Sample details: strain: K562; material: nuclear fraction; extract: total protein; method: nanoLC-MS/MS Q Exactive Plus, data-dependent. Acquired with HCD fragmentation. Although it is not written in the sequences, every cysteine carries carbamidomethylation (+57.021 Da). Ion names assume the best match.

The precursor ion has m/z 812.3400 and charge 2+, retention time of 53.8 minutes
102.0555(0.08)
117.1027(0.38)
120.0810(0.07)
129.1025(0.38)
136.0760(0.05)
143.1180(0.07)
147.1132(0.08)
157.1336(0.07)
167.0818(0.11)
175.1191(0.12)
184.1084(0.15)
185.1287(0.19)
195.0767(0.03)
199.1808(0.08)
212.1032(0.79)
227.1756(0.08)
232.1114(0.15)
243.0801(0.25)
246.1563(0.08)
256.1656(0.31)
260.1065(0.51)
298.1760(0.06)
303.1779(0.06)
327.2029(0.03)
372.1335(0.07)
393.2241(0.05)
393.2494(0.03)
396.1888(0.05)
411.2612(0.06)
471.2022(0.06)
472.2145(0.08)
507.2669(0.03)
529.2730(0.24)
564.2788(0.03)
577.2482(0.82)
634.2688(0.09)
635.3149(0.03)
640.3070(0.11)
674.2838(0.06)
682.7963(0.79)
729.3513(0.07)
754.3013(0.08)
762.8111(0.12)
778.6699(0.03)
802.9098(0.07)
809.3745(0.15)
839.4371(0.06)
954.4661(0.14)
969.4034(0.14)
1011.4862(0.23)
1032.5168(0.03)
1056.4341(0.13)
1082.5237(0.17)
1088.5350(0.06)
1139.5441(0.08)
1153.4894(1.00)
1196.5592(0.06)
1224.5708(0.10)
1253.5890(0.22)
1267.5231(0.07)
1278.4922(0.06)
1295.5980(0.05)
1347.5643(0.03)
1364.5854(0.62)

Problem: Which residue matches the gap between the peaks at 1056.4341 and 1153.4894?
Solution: The gap amounts to 97.0553; the matching residue is proline (P) at residue mass 97.0528.

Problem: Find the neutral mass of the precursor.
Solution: 1622.665 Da, where the mass equals 2 times (m/z − 1.00728).

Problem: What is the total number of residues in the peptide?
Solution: 14 amino acid residues.

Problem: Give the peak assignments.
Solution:
- 1153.4894: y10
- 577.2482: y10++
- 682.7963: y12++
- 212.1032: int(PN)
- 1364.5854: y12
- 260.1065: b2
- 232.1114: a2
- 184.1084: int(PN-CO)
- 809.3745: y7
- 969.4034: y8
- 1056.4341: y9
- 762.8111: y13++
- 175.1191: y1
- 634.2688: y11++
- 754.3013: y13-NH3++
- 246.1563: y2
- 120.0810: imm(F)
- 1267.5231: y11
- 372.1335: int(CPN)
- 471.2022: b4
- 674.2838: y12-NH3++
- 396.1888: int(PNPS)
- 393.2241: y3
- 1347.5643: y12-NH3
- 507.2669: y4

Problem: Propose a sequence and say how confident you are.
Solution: VCPNPSCGNMNFAR
Chance of being right: 0.90